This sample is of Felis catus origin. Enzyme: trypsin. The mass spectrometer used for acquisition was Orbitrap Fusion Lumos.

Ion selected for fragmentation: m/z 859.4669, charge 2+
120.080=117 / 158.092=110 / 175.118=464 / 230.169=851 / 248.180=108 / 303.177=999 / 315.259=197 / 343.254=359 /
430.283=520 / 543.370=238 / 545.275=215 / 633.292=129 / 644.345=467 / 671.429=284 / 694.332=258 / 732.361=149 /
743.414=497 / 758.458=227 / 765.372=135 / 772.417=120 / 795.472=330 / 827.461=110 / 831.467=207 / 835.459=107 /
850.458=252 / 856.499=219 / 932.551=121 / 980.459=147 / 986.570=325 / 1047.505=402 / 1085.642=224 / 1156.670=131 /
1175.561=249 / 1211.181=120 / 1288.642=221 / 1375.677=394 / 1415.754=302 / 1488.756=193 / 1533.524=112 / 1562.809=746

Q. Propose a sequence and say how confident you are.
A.
1) [TMT6plex]-LSLQSVEVAGSDGAR (prob. 99%)

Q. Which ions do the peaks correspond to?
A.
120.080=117 ? / 158.092=110 y1-NH3 / 175.118=464 y1 / 230.169=851 whole tag / 248.180=108 ? / 303.177=999 y3 / 315.259=197 a1 / 343.254=359 b1 /
430.283=520 b2 / 543.370=238 b3 / 545.275=215 ? / 633.292=129 y7 / 644.345=467 ? / 671.429=284 b4 / 694.332=258 ? / 732.361=149 y8 /
743.414=497 ? / 758.458=227 b5 / 765.372=135 ? / 772.417=120 ? / 795.472=330 ? / 827.461=110 ? / 831.467=207 ? / 835.459=107 ? /
850.458=252 p-H2O++ / 856.499=219 ? / 932.551=121 ? / 980.459=147 ? / 986.570=325 b7 / 1047.505=402 y11 / 1085.642=224 b8 / 1156.670=131 b9 /
1175.561=249 y12 / 1211.181=120 ? / 1288.642=221 y13 / 1375.677=394 y14 / 1415.754=302 b12 / 1488.756=193 ? / 1533.524=112 ? / 1562.809=746 ?